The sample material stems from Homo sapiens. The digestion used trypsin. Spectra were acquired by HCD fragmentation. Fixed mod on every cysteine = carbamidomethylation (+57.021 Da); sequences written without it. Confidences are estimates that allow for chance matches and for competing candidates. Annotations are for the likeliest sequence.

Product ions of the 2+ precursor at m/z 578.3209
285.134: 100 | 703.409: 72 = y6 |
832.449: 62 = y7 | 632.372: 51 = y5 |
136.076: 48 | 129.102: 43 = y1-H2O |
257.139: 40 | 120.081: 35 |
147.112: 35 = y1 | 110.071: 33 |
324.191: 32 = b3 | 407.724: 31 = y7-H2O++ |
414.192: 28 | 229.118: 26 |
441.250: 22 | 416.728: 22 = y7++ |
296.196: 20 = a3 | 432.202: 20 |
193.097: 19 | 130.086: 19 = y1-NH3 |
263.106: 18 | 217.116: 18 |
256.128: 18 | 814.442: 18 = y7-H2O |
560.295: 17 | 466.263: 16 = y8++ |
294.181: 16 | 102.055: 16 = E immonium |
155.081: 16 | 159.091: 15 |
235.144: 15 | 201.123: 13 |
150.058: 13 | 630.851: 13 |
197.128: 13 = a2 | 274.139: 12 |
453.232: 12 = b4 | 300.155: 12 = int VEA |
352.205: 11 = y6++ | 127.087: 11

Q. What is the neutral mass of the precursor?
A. Result 1154.627 Da; calc: (m/z − 1.00728) × 2.

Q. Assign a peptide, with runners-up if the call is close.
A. [-17.0265]-QLVEASERLK
Estimated confidence: almost certain

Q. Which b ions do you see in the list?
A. b3 and b4.

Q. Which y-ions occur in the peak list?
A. y1, y5, y6, y7 and y8.

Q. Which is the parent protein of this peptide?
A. Serine/threonine-protein kinase MRCK beta (CDC42BPB, Q9Y5S2), residues 548 to 557.

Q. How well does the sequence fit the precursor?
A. Computed m/z 578.3220, giving -2.0 ppm error.